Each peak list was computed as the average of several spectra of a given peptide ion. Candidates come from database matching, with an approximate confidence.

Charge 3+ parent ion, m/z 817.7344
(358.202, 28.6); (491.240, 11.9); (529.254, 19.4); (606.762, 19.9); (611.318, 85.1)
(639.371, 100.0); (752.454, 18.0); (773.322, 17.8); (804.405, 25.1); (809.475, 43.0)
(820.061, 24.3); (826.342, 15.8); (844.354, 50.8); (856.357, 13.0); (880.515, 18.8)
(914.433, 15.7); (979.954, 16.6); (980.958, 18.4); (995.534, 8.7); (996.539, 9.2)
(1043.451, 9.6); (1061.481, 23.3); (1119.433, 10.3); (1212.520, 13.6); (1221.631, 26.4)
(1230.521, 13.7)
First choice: AESIQEDAPTSTPEDAGLPALPNK
Chance of being right: 90%
Mods: none
Molecular formula: C104H167N27O41
Explained intensity: 75%
Bond coverage: 10 of 23
Order not fixed by the main ion series: A1-Q5, E6-D7, P9-T12, P13-E14, P19-L21, P22-K24
What each peak is:
ion	m/z
y6	639.371
y12^2	611.318
b8	844.354
y8	809.475
y3	358.202
y12	1221.631
y16^2	804.405
b5	529.254
y9	880.515
y7	752.454
b7	773.322
b8-18	826.342
b12	1230.521
b12-18	1212.520
y10+i	996.539
y10	995.534

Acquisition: organism=Zea mays. Spectra were acquired by CID fragmentation.